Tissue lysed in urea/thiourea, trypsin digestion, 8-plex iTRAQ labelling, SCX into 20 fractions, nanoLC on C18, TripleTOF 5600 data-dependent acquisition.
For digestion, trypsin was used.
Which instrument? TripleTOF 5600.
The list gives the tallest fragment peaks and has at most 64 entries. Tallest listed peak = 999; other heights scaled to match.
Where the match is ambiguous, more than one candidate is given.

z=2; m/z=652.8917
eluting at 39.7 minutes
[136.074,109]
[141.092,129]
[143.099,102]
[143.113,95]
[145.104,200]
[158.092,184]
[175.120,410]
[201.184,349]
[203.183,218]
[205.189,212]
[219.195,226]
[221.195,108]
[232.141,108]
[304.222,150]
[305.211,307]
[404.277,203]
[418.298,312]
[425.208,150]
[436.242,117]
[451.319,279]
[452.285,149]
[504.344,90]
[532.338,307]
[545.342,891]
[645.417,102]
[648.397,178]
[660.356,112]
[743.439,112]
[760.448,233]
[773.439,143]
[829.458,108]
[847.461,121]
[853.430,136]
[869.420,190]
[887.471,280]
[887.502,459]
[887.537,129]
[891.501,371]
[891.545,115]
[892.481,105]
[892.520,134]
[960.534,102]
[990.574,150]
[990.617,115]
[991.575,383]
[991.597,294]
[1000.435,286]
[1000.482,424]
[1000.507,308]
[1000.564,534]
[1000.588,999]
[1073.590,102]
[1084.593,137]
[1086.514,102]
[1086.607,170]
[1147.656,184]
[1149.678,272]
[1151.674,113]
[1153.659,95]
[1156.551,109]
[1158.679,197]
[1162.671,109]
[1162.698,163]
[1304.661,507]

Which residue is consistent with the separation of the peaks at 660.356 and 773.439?
Gap 113.083: leucine or isoleucine (L/I), residue mass 113.084.

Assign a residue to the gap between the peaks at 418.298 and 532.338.
A residue mass of 114.043, that of asparagine (N), matches the observed gap of 114.040.

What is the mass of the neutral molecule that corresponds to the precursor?
It comes to 1303.769 Da, via (m/z − 1.00728) × 2.

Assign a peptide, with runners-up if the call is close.
* (+304.21)-LNLDSIIGR (confident, 99%)

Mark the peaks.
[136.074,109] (?)
[141.092,129] (?)
[143.099,102] (?)
[143.113,95] (?)
[145.104,200] (?)
[158.092,184] (y1-NH3)
[175.120,410] (y1)
[201.184,349] (?)
[203.183,218] (?)
[205.189,212] (?)
[219.195,226] (?)
[221.195,108] (?)
[232.141,108] (y2)
[304.222,150] (?)
[305.211,307] (tag ion)
[404.277,203] (?)
[418.298,312] (b1)
[425.208,150] (?)
[436.242,117] (?)
[451.319,279] (?)
[452.285,149] (?)
[504.344,90] (a2)
[532.338,307] (b2)
[545.342,891] (y5)
[645.417,102] (b3)
[648.397,178] (?)
[660.356,112] (y6)
[743.439,112] (?)
[760.448,233] (b4)
[773.439,143] (y7)
[829.458,108] (b5-H2O)
[847.461,121] (?)
[853.430,136] (?)
[869.420,190] (?)
[887.471,280] (?)
[887.502,459] (y8)
[887.537,129] (?)
[891.501,371] (?)
[891.545,115] (?)
[892.481,105] (?)
[892.520,134] (?)
[960.534,102] (?)
[990.574,150] (?)
[990.617,115] (?)
[991.575,383] (?)
[991.597,294] (?)
[1000.435,286] (?)
[1000.482,424] (?)
[1000.507,308] (?)
[1000.564,534] (?)
[1000.588,999] (?)
[1073.590,102] (?)
[1084.593,137] (?)
[1086.514,102] (?)
[1086.607,170] (?)
[1147.656,184] (?)
[1149.678,272] (?)
[1151.674,113] (?)
[1153.659,95] (?)
[1156.551,109] (?)
[1158.679,197] (?)
[1162.671,109] (?)
[1162.698,163] (?)
[1304.661,507] (?)

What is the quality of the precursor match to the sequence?
theoretical_mz=652.8956; error=-6.0 ppm.